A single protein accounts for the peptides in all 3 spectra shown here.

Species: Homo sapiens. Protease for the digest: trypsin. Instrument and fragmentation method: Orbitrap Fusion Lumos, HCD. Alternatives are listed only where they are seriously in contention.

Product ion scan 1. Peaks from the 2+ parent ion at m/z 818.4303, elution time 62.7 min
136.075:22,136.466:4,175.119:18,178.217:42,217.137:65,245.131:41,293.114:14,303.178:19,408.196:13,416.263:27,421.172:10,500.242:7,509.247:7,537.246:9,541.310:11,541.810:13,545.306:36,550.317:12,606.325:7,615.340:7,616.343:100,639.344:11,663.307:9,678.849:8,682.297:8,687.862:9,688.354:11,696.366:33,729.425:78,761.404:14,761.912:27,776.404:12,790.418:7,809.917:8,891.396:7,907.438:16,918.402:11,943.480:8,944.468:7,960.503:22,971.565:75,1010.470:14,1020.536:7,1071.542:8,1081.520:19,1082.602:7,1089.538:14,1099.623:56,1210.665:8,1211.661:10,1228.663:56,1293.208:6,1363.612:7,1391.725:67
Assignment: MIYEQK[GG]IAELQR
Confidence: 99%
Explained peaks: 136.08 (imm Y), 175.12 (y1), 217.14 (a2), 245.13 (b2), 293.11 (int YE), 303.18 (y2), 408.20 (b3), 416.26 (y3), 421.17 (int YEQ), 541.31 (y8-H2O²⁺), 541.81 (y8-H2O²⁺ isotope), 545.31 (y4), 550.32 (y8²⁺), 606.33 (y9-NH3²⁺), 616.34 (y5), 663.31 (int YEQK[GG]), 687.86 (y10-NH3²⁺), 696.37 (y10²⁺), 729.43 (y6), 809.92 (precursor-NH3²⁺), 907.44 (b6), 971.57 (y7), 1082.60 (y8-NH3), 1099.62 (y8), 1210.67 (y9-H2O), 1211.66 (y9-H2O isotope), 1228.66 (y9), 1391.73 (y10)

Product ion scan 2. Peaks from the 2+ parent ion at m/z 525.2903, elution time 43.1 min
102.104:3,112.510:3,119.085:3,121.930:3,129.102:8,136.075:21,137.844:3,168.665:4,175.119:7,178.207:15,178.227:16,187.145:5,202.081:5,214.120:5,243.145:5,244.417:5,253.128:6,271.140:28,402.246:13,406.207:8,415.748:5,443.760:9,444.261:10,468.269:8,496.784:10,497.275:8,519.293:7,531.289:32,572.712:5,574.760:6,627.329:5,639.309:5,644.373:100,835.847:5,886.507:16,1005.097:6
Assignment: YK[GG]IENIR
Confidence: 98%
Explained peaks: 136.08 (imm Y), 175.12 (y1), 402.25 (y3), 406.21 (b2), 443.76 (y6²⁺), 444.26 (y6²⁺ isotope), 519.29 (b3), 531.29 (y4), 644.37 (y5), 886.51 (y6)

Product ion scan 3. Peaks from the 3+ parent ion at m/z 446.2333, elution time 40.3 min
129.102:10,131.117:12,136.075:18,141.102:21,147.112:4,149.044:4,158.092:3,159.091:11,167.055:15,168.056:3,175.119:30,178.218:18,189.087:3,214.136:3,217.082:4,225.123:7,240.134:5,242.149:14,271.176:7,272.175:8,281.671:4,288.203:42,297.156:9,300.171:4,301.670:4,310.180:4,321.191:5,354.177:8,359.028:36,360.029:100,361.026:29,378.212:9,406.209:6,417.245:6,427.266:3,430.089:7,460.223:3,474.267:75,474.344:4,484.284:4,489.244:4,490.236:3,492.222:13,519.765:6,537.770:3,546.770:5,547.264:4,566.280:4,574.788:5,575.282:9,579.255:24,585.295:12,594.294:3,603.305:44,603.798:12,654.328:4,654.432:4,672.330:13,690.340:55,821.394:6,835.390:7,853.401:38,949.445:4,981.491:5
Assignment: IQK[GG]YSEGEIR
Confidence: 99%
Explained peaks: 136.08 (imm Y), 158.09 (y1-NH3), 175.12 (y1), 189.09 (int SE-CO), 217.08 (int SE), 225.12 (b2-NH3), 242.15 (b2), 271.18 (y2-NH3), 288.20 (y2), 378.21 (int K[GG]Y-CO), 406.21 (int K[GG]Y), 417.25 (y3), 474.27 (y4), 484.28 (b3), 585.30 (y5-H2O), 603.31 (y5), 672.33 (y6-H2O), 690.34 (y6), 835.39 (y7-H2O), 853.40 (y7)

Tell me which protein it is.
Ubiquitin carboxyl-terminal hydrolase isozyme L5 (UCHL5, Q9Y5K5).

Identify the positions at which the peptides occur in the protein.
IQKYSEGEIR (208-217), MIYEQKIAELQR (229-240), YKIENIR (281-287).

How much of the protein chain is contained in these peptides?
29 of 329 residues; coverage 9%.